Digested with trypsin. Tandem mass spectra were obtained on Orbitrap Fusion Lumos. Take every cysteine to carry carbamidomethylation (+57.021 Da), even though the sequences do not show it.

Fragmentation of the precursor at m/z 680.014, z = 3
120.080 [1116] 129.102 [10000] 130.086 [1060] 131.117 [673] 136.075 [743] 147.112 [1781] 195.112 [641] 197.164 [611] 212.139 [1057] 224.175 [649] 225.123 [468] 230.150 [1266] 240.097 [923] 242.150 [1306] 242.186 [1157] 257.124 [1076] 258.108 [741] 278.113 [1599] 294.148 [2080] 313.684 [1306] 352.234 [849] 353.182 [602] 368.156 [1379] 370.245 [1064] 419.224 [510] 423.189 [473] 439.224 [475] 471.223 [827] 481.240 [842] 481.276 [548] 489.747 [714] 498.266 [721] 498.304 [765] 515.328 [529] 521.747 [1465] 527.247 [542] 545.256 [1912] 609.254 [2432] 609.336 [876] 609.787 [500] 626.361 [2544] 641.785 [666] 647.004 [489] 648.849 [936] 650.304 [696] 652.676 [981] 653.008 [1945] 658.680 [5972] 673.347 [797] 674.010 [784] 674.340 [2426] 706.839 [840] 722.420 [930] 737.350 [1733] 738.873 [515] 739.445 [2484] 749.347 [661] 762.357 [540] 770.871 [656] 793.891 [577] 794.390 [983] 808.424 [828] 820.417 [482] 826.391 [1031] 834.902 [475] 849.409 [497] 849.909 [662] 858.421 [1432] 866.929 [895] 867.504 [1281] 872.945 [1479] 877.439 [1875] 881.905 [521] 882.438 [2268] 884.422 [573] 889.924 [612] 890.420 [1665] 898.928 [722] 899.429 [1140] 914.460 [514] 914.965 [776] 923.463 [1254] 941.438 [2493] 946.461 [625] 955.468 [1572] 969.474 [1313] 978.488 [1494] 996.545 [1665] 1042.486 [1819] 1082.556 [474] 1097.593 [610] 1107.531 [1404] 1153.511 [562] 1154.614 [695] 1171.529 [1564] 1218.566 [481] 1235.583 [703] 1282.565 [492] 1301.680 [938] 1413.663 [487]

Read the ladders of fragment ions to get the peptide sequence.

The neutral mass is 2037.020 Da for the 3+ precursor at m/z 680.014.

The y ladder begins at 19.018 (water plus a proton) and is read from the C-terminus:
y1 147.112: +128.094 = K
y2 294.148: +147.036 = M(+15.99)
y3 423.189: +129.041 = E
y 609.254: +186.065 = possibly W, or A + D, or E + G
y 737.350: +128.096 = K
y 884.422: +147.072 = F
y 941.438: +57.016 = G
y 1042.486: +101.048 = T
y 1171.529: +129.043 = E
Going from the last y ion to the whole peptide (MH+): 866.50 = an unassigned stretch

b series, read from the N-terminus, beginning at a proton (1.007):
b2 242.186: +241.179 = possibly K + L/I
b3 370.245: +128.059 = Q
b4 498.304: +128.059 = Q
b5 626.361: +128.057 = Q
b6 739.445: +113.084 = L/I
b7 867.504: +128.059 = Q
b8 996.545: +129.041 = E
b9 1097.593: +101.048 = T
b10 1154.614: +57.021 = G
b11 1301.680: +147.066 = F

Result: [gap 241.179]QQQLQETGFK[gap 186.065]EM[Oxidation]K, incomplete where a mass is shown. Any L could be I.

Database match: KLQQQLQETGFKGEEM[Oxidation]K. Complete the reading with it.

241.179: KL, 241.179 by calculation
186.065: GE, 186.064 by calculation
Its calculated mass is 2037.020 Da, and the precursor gives 2037.020.

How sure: 0.99
Peak identities:
  120.080 immonium F
  129.102 y1-H2O
  130.086 y1-NH3
  147.112 y1
  224.175 b2-H2O
  230.150 y2-CH4SO
  240.097 internal QE-H2O
  242.150 internal LQ
  242.186 b2
  257.124 internal QQ
  258.108 internal QE
  294.148 y2
  313.684 b5 2+
  352.234 b3-H2O
  370.245 b3
  423.189 y3
  439.224 y8-CH4SO 2+
  471.223 y8 2+
  481.276 b4-NH3
  489.747 y9-CH4SO 2+
  498.266 internal LQQQ
  498.304 b4
  521.747 y9 2+
  545.256 y5-CH4SO
  609.254 y5
  609.336 b5-NH3
  626.361 b5
  641.785 y11-NH3 2+
  650.304 y11 2+
  658.680 parent-CH4SO 3+
  673.347 y6-CH4SO
  674.010 parent-H2O 3+
  674.340 parent-NH3 3+
  706.839 y12 2+
  722.420 b6-NH3
  737.350 y6
  738.873 y13-CH4SO 2+
  739.445 b6
  762.357 y13-NH3 2+
  770.871 y13 2+
  808.424 b14 2+
  820.417 y7-CH4SO
  826.391 y14-NH3 2+
  834.902 y14 2+
  866.929 y15-CH4SO 2+
  867.504 b7
  872.945 b15 2+
  877.439 y8-CH4SO
  884.422 y7
  889.924 y15-H2O 2+
  890.420 y15-NH3 2+
  898.928 y15 2+
  899.429 y15 2+ isotope
  923.463 y16-CH4SO 2+
  941.438 y8
  946.461 b16 2+
  955.468 y16 2+
  978.488 y9-CH4SO
  996.545 b8
  1042.486 y9
  1097.593 b9
  1107.531 y10-CH4SO
  1153.511 y10-H2O
  1154.614 b10
  1171.529 y10
  1235.583 y11-CH4SO
  1282.565 y11-NH3
  1301.680 b11